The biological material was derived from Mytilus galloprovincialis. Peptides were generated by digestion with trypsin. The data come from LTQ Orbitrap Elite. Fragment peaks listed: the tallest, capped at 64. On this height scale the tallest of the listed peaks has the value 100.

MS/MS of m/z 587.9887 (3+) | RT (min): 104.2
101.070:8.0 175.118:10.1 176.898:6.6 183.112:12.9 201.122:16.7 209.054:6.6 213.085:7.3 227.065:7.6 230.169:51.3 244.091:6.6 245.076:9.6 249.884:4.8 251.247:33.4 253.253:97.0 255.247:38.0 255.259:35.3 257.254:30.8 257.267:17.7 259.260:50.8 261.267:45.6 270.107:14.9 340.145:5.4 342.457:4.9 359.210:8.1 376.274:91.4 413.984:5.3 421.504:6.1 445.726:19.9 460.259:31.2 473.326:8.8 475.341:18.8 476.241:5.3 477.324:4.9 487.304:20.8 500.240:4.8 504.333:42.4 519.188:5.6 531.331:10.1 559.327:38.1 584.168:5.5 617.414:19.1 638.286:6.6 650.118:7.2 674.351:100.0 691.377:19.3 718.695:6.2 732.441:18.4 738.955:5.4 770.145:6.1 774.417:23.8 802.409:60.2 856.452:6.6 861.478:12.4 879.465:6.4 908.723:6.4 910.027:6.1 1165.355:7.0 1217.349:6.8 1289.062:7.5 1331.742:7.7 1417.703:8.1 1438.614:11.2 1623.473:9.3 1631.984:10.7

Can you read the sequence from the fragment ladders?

The precursor has m/z 587.9887 and charge 3+, which gives a neutral mass of 1760.944 Da.

The y-ion series, read from the C-terminus, with a start of 19.018 (water plus a proton):
y1 376.274: +357.256 = K(+229.16)
y2 504.333: +128.059 = Q
y3 617.414: +113.081 = L/I
y4 732.441: +115.027 = D
y5 861.478: +129.037 = E
From: last y ion; to: whole peptide (MH+); difference: 900.47 = a gap, left open

b series | from N-terminus | start H+ (1.007):
b1 359.210: +358.203 = E with the terminal +229.16
b2 460.259: +101.049 = T
b3 559.327: +99.068 = V
b4 674.351: +115.024 = D
b5 802.409: +128.058 = Q

Across the two ladders, b 802.409 to the complement of y 861.478: 99.07 = V

The matched peptide is [TMT6plex]-ETVDQVEDLQK[TMT6plex], calculated mass 1760.956 Da. The ladders do not distinguish L from I.

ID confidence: near certain, 99%
Assigned peaks: 674.351 b4, 376.274 y1, 802.409 b5, 230.169 whole tag, 504.333 y2, 559.327 b3, 460.259 b2, 774.417 a5, 487.304 y2-NH3, 617.414 y3, 732.441 y4, 861.478 y5, 531.331 a3, 359.210 b1, 101.070 Q immonium